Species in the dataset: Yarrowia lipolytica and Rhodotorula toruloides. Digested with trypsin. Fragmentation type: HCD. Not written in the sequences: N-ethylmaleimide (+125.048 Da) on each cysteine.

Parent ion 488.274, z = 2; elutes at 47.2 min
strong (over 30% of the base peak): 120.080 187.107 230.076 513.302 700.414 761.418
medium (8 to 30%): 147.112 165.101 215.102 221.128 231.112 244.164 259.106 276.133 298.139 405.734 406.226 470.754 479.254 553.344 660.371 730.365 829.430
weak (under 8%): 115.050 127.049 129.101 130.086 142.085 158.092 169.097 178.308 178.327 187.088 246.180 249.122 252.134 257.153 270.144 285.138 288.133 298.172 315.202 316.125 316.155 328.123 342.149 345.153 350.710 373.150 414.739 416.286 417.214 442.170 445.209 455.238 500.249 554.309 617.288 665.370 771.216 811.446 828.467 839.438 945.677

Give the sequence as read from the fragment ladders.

Neutral precursor mass: 974.533 Da, from m/z 488.274 at charge 2+.

Start at 19.018 (water plus a proton) and follow the y series from the C-terminus:
y1 147.112: +128.094 = K
y2 246.180: +99.068 = V
y4 416.286: +170.106 = possibly A + V, or G + L/I (order not shown)
y5 553.344: +137.058 = H
y6 700.414: +147.070 = F
y7 828.467: +128.053 = Q
Delta mass, final y ion to intact peptide (MH+): 147.07 = F

b ions in order from the N-terminus, measured from a proton (1.007):
b2 276.133: +275.126 = possibly F + Q, or K + M(+15.99) (order not shown)
b? 730.365: +454.232 = an open gap
b? 829.430: +99.065 = V
Delta (MH+ - H2O - last b): 128.10 = K

Together the steps give FQFH[gap 170.106]VK, with each open stretch written as its mass.

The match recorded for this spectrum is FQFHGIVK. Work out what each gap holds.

GI accounts for the 170.106 gap (calc. 170.106).
Whole peptide: calculated 974.534 Da, measured 974.533.

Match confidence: 99%
Peak annotations: Imm-F at 120.08 | y(1)-18 at 129.10 | y(1)-17 at 130.09 | y(1) at 147.11 | y(2) at 246.18 | b(2)-17 at 259.11 | b(2) at 276.13 | y(6)(2+) at 350.71 | y(7)-17(2+) at 406.23 | y(7)(2+) at 414.74 | y(4) at 416.29 | internal FHGI at 455.24 | y(5) at 553.34 | y(6) at 700.41 | b(6) at 730.37 | y(7)-17 at 811.45 | y(7) at 828.47 | b(7) at 829.43